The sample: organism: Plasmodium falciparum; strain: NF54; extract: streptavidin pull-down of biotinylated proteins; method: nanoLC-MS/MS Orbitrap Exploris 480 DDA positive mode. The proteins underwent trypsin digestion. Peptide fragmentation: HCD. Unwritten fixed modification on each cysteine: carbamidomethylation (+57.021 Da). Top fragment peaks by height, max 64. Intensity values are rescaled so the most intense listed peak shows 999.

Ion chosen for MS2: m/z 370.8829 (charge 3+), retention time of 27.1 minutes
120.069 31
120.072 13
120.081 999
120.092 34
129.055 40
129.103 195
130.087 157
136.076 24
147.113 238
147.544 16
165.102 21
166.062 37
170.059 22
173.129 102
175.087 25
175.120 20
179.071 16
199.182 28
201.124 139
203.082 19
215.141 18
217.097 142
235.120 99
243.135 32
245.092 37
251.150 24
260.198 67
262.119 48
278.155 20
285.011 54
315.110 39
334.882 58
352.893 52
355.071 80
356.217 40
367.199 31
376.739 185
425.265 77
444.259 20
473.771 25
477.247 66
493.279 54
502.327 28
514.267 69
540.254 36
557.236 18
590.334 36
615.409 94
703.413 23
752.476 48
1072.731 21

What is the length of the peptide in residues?
Number of residues: 9.

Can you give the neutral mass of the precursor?
1109.627 Da. Working: subtract the proton mass 1.00728 from the m/z, then multiply by 3.

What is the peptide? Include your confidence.
FNPHLEIIK - 99%

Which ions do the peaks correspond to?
{"F immonium": 120.081, "y1": 147.113, "y1-H2O": 129.103, "y6(2+)": 376.739, "y1-NH3": 130.087, "PH internal": 235.120, "y5": 615.409, "y7(2+)": 425.265, "y2": 260.198, "PHLE internal": 477.247, "HLEI internal": 493.279, "b2": 262.119, "y6": 752.476, "LEI internal": 356.217, "b2-NH3": 245.092, "PHLEI internal": 590.334, "LE internal": 243.135, "y4": 502.327, "y8-NH3(2+)": 473.771, "HL internal": 251.150, "PHLEII internal": 703.413, "LE-CO internal": 215.141}

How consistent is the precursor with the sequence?
Referenced to the computed m/z of 370.8817, the error is +3.2 ppm.

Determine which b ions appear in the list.
b2.